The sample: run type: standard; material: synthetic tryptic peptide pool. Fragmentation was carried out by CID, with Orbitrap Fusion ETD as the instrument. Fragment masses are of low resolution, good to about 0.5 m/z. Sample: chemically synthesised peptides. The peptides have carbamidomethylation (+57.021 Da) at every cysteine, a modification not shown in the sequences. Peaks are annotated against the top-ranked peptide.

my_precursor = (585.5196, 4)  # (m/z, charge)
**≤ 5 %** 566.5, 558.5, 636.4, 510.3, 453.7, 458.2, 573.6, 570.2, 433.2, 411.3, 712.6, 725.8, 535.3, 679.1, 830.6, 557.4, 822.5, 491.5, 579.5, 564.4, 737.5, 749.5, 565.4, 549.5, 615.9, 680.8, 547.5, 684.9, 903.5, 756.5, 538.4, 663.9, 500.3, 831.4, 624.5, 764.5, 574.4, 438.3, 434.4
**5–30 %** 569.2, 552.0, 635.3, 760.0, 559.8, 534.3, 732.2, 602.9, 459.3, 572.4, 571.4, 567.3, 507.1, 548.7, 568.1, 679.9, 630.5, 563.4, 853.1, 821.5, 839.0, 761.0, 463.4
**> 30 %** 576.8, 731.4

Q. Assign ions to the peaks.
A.
  433.2 y4
  534.3 y5
  635.3 y6
  821.5 y7
  760.0 b12²⁺
  507.1 b12³⁺
  569.2 b13³⁺
  602.9 b14³⁺
  535.3 y5 13C
  636.4 y6 13C
  822.5 y7 13C

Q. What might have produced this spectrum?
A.
1. MHEEAYNKLNQCWTTTQGK (99%)

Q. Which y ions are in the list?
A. y4, y5, y6 and y7.

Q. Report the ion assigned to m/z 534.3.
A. You are looking at y5 at m/z 534.3, which corresponds to the last 5 residues (TTQGK), charge 1+.

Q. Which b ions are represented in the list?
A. b12, b13 and b14.